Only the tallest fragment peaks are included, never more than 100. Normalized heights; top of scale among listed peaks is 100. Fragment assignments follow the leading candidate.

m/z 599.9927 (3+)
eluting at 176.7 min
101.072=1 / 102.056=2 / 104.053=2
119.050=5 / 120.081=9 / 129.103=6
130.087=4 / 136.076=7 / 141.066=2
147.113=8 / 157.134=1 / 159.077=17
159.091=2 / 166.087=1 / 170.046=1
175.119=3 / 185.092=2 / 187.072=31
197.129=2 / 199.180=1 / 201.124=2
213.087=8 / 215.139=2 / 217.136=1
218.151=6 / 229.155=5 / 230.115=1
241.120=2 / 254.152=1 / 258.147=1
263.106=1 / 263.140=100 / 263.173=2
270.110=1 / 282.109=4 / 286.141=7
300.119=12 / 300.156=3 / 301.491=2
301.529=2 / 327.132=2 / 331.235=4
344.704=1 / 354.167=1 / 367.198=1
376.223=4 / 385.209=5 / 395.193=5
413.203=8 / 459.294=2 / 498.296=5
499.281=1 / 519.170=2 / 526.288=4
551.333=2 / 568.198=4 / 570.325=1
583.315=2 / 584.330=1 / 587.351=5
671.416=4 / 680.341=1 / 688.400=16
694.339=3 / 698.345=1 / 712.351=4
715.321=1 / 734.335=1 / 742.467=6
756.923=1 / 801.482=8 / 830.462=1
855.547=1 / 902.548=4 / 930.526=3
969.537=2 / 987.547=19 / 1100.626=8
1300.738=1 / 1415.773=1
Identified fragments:
mz,ion
101.072,immonium Q
102.056,immonium E
129.103,y1-H2O
130.087,y1-NH3
147.113,y1
159.077,a2
187.072,b2
201.124,y2-NH3
218.151,y2
258.147,a3
282.109,int(PDS-H2O)
286.141,b3
300.119,int(PDS)
300.156,int(LGE)
331.235,y3
344.704,y6(2+)
413.203,int(PDSL)
459.294,y4
526.288,int(PDSLL)
570.325,y5-NH3
587.351,y5
688.400,y6
756.923,y14(2+)
801.482,y7
930.526,y8
969.537,y9-H2O
987.547,y9
1100.626,y10
1300.738,y12
1415.773,y13
Possible peptides:
* DAVPDSLLGELTQQLAK, confident
Formula: C78H132N20O28
Calculated mass: 1796.9520 Da
Precursor error: +2.4 ppm
Matched intensity: 45%
Bonds covered: 14 of 16
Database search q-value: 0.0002
From protein: Macrophage migration inhibitory factor (MIF, Q02960)

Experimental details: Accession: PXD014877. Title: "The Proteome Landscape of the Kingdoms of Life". Sample conditions: organism: Gallus gallus; fraction: high-pH fraction 7. The peptides result from digestion with trypsin. Spectra from Q Exactive, fragmentation method HCD.